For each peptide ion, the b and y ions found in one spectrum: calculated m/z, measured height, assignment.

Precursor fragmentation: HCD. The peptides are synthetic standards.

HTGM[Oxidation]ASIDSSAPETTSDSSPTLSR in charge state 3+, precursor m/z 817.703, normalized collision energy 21
[175.12, 1](y_1) [262.15, 7](y_2) [375.24, 2](y_3) [415.18, 5](b_8++)
[458.70, 3](b_9++) [502.21, 1](b_10++) [525.76, 2](y_10++) [537.73, 3](b_11++)
[573.34, 23](y_5) [576.28, 3](y_11++) [586.26, 2](b_12++) [601.24, 2](b_6)
[650.78, 2](b_13++) [660.37, 11](y_6) [689.33, 100](y_13++) [701.30, 8](b_14++)
[714.32, 4](b_7) [724.85, 8](y_14++) [747.40, 14](y_7) [751.83, 3](b_15++)
[795.34, 2](b_16++) [829.35, 5](b_8) [852.85, 3](b_17++) [862.43, 18](y_8)
[896.37, 5](b_18++) [916.38, 2](b_9) [939.89, 2](b_19++) [949.46, 26](y_9)
[1003.41, 6](b_10) [1050.51, 13](y_10) [1074.45, 65](b_11) [1151.55, 7](y_11)
[1280.60, 2](y_12) [1300.55, 5](b_13) [1377.65, 24](y_13) [1401.60, 1](b_14)

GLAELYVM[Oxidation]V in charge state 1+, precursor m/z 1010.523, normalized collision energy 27
[242.15, 9](b_3) [265.12, 60](y_2) [364.19, 43](y_3) [371.19, 30](b_4)
[484.28, 30](b_5) [527.25, 60](y_4) [640.34, 22](y_5) [647.34, 100](b_6)
[746.41, 96](b_7) [893.44, 43](b_8)

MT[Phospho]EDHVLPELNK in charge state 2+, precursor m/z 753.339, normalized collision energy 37
[147.11, 49](y_1) [261.16, 71](y_2) [357.21, 7](y_6++) [374.24, 35](y_3)
[475.28, 12](y_8++) [503.28, 7](y_4) [532.79, 5](y_9++) [600.34, 100](y_5)
[713.42, 46](y_6) [812.49, 20](y_7) [949.55, 10](y_8) [1064.57, 5](y_9)

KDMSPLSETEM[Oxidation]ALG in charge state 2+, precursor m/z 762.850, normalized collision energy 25
[189.12, 24](y_2) [244.13, 3](b_2) [260.16, 7](y_3) [375.17, 4](b_3)
[407.20, 4](y_4) [462.20, 19](b_4) [536.24, 1](y_5) [559.25, 4](b_5)
[559.76, 7](b_10++) [633.27, 57](b_11++) [637.29, 10](y_6) [668.79, 100](b_12++)
[672.34, 15](b_6) [725.33, 25](b_13++) [759.37, 7](b_7) [853.36, 4](y_8)
[888.41, 9](b_8) [989.46, 5](b_9) [1063.50, 8](y_10) [1118.50, 9](b_10)
[1265.54, 9](b_11) [1336.58, 25](b_12)

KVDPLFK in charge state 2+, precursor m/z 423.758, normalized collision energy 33
[147.11, 40](y_1) [228.17, 4](b_2) [294.18, 67](y_2) [343.20, 23](b_3)
[407.27, 10](y_3) [440.25, 6](b_4) [504.32, 100](y_4) [553.33, 13](b_5)
[619.34, 25](y_5) [700.40, 4](b_6) [718.41, 29](y_6)